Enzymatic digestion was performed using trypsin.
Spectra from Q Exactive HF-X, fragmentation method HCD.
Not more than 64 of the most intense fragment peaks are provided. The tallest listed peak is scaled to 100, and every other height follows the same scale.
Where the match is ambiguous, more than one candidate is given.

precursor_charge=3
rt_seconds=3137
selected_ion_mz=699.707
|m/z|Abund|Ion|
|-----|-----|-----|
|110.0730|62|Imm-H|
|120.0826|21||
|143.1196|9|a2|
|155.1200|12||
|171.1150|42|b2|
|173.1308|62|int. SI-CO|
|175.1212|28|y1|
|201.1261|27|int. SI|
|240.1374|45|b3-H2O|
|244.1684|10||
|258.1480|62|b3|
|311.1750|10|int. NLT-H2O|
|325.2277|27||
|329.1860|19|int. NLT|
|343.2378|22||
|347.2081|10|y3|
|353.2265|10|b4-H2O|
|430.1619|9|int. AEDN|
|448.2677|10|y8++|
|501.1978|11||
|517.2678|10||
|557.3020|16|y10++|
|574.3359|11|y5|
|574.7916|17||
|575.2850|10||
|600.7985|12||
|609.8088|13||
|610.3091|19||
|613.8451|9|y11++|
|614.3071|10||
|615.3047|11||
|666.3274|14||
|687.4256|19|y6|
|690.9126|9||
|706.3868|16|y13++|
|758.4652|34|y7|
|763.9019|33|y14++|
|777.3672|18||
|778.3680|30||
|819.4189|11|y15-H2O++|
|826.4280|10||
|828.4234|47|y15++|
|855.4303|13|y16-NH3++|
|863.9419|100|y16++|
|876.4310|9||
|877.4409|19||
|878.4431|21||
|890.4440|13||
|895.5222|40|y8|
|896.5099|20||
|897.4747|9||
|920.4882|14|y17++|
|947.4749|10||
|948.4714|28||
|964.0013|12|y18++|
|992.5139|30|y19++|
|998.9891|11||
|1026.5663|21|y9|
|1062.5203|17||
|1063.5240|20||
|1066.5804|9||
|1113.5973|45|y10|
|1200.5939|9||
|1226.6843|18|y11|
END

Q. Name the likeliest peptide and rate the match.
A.
  IGSIAEDNALSMHALNLTAR	confident

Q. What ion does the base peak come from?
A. The peak at m/z 863.9419 is y16++: the last 16 residues (AEDNALSMHALNLTAR), charge 2+.

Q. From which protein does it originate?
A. diphosphomevalonate decarboxylase (mvaD, A0AB35FZ18, Leuconostoc gelidum), residues 222 to 241 (shared; other genes: 2).